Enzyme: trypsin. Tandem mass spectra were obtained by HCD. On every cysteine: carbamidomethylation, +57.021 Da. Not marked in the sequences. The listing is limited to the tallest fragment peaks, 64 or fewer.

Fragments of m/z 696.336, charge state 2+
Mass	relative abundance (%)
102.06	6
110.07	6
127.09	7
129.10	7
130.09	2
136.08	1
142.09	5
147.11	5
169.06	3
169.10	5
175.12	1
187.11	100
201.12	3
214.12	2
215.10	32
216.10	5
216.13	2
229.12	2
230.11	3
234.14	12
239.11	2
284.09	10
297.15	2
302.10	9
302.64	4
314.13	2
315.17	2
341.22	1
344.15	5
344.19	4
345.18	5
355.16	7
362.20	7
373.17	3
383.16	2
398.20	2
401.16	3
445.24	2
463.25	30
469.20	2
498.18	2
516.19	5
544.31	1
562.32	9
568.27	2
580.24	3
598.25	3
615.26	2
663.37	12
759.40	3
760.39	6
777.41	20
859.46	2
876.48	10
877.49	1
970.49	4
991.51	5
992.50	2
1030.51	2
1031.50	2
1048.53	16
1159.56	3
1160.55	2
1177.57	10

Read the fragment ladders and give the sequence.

From precursor m/z 696.336 and charge 2+, the neutral mass comes to 1390.657 Da.

y ions: C-terminus first, starting mass water plus a proton (19.018):
y1 147.11: +128.09 = K
y2 234.14: +87.03 = S
y3 362.20: +128.06 = Q
y4 463.25: +101.05 = T
y5 562.32: +99.07 = V
y6 663.37: +101.05 = T
y7 777.41: +114.04 = N
y8 876.48: +99.07 = V
y9 991.51: +115.03 = D
y10 1048.53: +57.02 = G
y11 1177.57: +129.04 = E
Final y -> MH+: 214.09 = a gap that could be D + V

With a proton (1.007) as the starting point, the b ladder from the N-terminus reads:
b2 215.10: +214.09 = a gap that could be D + V
b3 344.15: +129.05 = E
b4 401.16: +57.01 = G
b5 516.19: +115.03 = D
b6 615.26: +99.07 = V

The steps fix <214.09>EGDVNTVTQSK, where a mass stands for residues that they leave open.

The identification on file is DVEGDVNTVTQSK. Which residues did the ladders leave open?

214.09 = DV (calculated 214.095)
Total: 1390.658 Da calculated, 1390.657 Da from the precursor.

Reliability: 99%
Interpreted peaks: imm E (102.06), y1-H2O (129.10), y1-NH3 (130.09), y1 (147.11), a2 (187.11), internal-TV (201.12), internal-VN (214.12), b2 (215.10), internal-NT (216.10), y2-H2O (216.13), internal-VE (229.12), internal-TQ (230.11), y2 (234.14), internal-EGD-H2O (284.09), internal-VNT-H2O (297.15), internal-EGD (302.10), internal-VNT (315.17), b3 (344.15), y3-H2O (344.19), y3-NH3 (345.18), y3 (362.20), a4 (373.17), b4-H2O (383.16), b4 (401.16), y4-H2O (445.24), y4 (463.25), b5-H2O (498.18), b5 (516.19), y5-H2O (544.31), y5 (562.32), b6 (615.26), y6 (663.37), y7-H2O (759.40), y7-NH3 (760.39), y7 (777.41), y8-NH3 (859.46), y8 (876.48), y9 (991.51), y10-H2O (1030.51), y10-NH3 (1031.50), y10 (1048.53), y11-H2O (1159.56), y11-NH3 (1160.55), y11 (1177.57)